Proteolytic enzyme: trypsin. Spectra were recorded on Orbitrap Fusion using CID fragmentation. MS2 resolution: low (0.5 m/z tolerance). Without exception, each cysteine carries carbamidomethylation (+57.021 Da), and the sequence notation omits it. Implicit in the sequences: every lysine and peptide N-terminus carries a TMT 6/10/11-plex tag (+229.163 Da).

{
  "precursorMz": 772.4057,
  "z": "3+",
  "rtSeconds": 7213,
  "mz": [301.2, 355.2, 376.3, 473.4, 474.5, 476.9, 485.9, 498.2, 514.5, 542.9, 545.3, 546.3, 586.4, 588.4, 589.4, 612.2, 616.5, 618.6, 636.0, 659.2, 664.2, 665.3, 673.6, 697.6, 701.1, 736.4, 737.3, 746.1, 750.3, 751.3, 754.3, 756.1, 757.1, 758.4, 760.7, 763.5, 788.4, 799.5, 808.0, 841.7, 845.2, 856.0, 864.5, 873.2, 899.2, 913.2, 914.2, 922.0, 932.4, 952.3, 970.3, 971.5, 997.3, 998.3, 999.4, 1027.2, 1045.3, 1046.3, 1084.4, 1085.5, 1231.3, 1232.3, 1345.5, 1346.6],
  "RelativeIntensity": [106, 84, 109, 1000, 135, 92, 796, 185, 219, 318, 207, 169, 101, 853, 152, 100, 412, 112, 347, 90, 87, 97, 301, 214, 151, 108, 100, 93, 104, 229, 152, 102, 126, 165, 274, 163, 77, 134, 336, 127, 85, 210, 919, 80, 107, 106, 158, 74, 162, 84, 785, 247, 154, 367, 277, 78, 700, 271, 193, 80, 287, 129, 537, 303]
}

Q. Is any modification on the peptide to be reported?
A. Negative.

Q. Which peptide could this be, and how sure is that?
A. AVGESDGSIWNPDGIDPK, 99%

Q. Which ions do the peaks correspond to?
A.
376.3	y1
473.4	y2
588.4	y3
701.1	y4
758.4	y5
873.2	y6
970.3	y7
485.9	y7^2
1084.4	y8
542.9	y8^2
636.0	y9^2
301.2	b1
788.4	b6
845.2	b7
932.4	b8
1045.3	b9
1231.3	b10
616.5	b10^2
1345.5	b11
673.6	b11^2
808.0	b14^2
864.5	b15^2
922.0	b16^2
952.3	y7-H2O
1027.2	b9-H2O
664.2	b11-H2O^2
474.5	y2 13C
589.4	y3 13C
971.5	y7 13C
1046.3	b9 13C
1085.5	y8 13C
1232.3	b10 13C
1346.6	b11 13C

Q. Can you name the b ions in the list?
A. b1, b6, b7, b8, b9, b10, b11, b14, b15 and b16.

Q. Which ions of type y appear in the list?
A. y1, y2, y3, y4, y5, y6, y7, y8 and y9.